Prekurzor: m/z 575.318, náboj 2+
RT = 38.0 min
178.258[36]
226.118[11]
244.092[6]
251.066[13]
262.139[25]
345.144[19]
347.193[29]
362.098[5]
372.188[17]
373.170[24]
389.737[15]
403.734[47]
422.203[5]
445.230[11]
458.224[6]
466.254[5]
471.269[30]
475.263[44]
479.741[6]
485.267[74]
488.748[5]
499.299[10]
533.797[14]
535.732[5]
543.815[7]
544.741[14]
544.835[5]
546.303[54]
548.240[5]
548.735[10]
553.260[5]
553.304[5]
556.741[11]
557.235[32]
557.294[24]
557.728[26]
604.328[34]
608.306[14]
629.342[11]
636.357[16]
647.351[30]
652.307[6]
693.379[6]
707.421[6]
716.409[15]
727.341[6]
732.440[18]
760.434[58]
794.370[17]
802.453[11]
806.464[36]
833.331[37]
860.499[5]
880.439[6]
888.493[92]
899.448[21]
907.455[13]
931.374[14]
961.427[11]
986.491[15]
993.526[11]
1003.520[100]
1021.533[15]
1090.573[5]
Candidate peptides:
- RIFETLQDK (prob. 0.99)
PTMs: none | Molecular formula: C51H84N14O16 | Matched intensity: 46% | Backbone bonds with an ion: 7 of 8 | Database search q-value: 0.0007 | From protein: Tuftelin-interacting protein 11 (TFIP11, Q9UBB9) | Residues: 402-410 | Precursor neutral mass: 1148.621 Da | Order not fixed by the main ion series: F3-E4
Identified fragments:
m/z 244.092: int. QD
m/z 262.139: y2
m/z 372.188: y3-H2O
m/z 373.170: y3-NH3
m/z 458.224: int. TLQD
m/z 485.267: y4-H2O
m/z 488.748: y8-NH3++
m/z 546.303: b4
m/z 604.328: y5
m/z 629.342: b5-H2O
m/z 647.351: b5
m/z 732.440: a6
m/z 760.434: b6
m/z 860.499: a7
m/z 880.439: y7
m/z 888.493: b7
m/z 986.491: b8-NH3
m/z 993.526: y8
m/z 1003.520: b8

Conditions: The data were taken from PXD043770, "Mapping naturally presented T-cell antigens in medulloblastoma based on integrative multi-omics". organism=Homo sapiens. Tissue lysed in CHAPS buffer; HLA-I (W6/32) and HLA-II (Tü39/L243) immunoaffinity purification, TFA elution, ultrafiltration; some ZipTip C18 desalted, others direct injection; label-free DDA on Orbitrap Fusion Lumos. Recorded for this sample: material: brain tumor tissue; clinical group: medulloblastoma; extract: HLA class I immunoprecipitation (W6/32). The peptides were analyzed without enzymatic digestion. The fragmentation method was CID, and the measurements were made on Orbitrap Fusion Lumos.